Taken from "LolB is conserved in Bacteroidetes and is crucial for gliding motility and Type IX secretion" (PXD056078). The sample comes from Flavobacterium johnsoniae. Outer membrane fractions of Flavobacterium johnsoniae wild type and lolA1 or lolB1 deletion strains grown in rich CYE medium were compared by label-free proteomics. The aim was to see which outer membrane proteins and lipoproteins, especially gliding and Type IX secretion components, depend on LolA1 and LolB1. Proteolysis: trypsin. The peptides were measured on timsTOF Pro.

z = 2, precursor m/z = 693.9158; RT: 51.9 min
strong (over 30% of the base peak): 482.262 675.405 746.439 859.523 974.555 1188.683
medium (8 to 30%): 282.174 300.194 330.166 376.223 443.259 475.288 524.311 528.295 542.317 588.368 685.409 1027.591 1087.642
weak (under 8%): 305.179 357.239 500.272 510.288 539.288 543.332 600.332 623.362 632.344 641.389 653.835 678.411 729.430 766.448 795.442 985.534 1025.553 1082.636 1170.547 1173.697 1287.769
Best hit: VVTLDLASLVAGTK [confident]
PTMs: none | Monoisotopic mass: 1385.8130 Da | Error: +2.9 ppm | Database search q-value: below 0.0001 | Order taken from the database: G12-K14
Ions assigned:
  746.44 y8
  974.56 y10
  1188.68 y12
  675.41 y7
  859.52 y9
  300.19 b3
  475.29 y5
  330.17 TLD internal
  1087.64 y11
  528.30 b5
  685.41 precursor-NH3 2+
  376.22 y4
  588.37 y6
  510.29 b5-H2O
  1287.77 y13
  305.18 y3
  641.39 b6
  1082.64 b11